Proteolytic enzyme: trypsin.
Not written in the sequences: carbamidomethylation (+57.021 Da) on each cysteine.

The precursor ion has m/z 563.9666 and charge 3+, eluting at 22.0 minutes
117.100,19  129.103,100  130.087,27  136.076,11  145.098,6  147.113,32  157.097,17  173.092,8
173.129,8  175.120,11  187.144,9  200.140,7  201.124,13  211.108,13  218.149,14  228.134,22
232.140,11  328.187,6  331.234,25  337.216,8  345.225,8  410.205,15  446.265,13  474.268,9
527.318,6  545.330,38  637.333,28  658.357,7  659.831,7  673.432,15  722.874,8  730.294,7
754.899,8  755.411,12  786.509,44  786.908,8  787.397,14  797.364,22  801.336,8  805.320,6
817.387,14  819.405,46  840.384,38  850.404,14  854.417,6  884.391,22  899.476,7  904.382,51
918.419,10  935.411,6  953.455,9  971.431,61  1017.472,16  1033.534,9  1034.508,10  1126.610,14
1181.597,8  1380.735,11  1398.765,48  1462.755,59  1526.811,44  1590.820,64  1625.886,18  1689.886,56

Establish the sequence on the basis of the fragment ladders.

The precursor's neutral mass is 1688.878 Da, given m/z 563.9666 and charge 3+.

y series (read from the C-terminus; start 19.018, water plus a proton):
y1 147.113: +128.095 = K
y2 218.149: +71.036 = A
y3 331.234: +113.085 = L/I
y4 446.265: +115.031 = D
y5 545.330: +99.065 = V
y6 673.432: +128.102 = K
y7 786.509: +113.077 = L/I
y 1462.755: +676.246 = a stretch that the mass alone does not identify
y 1590.820: +128.065 = Q
Spacing between the final y ion and MH+: 99.07 = V

b ions read from the N-terminal end; the starting point is a proton (1.007):
b2 228.134: +227.127 = perhaps A + R, or L/I + N, or Q + V (order unknown)
b 904.382: +676.248 = a stretch that the mass alone does not identify
b 1017.472: +113.090 = L/I

So far the sequence reads VQ[676.248]LKVDLAK, with masses in place of the unread parts. Read L as L or I.

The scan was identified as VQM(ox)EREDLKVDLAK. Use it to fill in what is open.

M(ox)ERED accounts for the 676.248 gap (calc. 676.249).
The peptide's calculated mass is 1688.877 Da.

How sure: almost certain
Marked peaks:
147.113	y1
218.149	y2
331.234	y3
446.265	y4
545.330	y5
673.432	y6
337.216	y6^2
786.509	y7
658.357	y11^2
1462.755	y12
1590.820	y13
228.134	b2
904.382	b7
1017.472	b8
129.103	y1-H2O
130.087	y1-NH3
201.124	y2-NH3
527.318	y5-H2O
1398.765	y12-CH4SO
722.874	y12-H2O^2
1526.811	y13-CH4SO
786.908	y13-H2O^2
787.397	y13-NH3^2
211.108	b2-NH3
840.384	b7-CH4SO
200.140	a2
1689.886	p
328.187	internal-VDL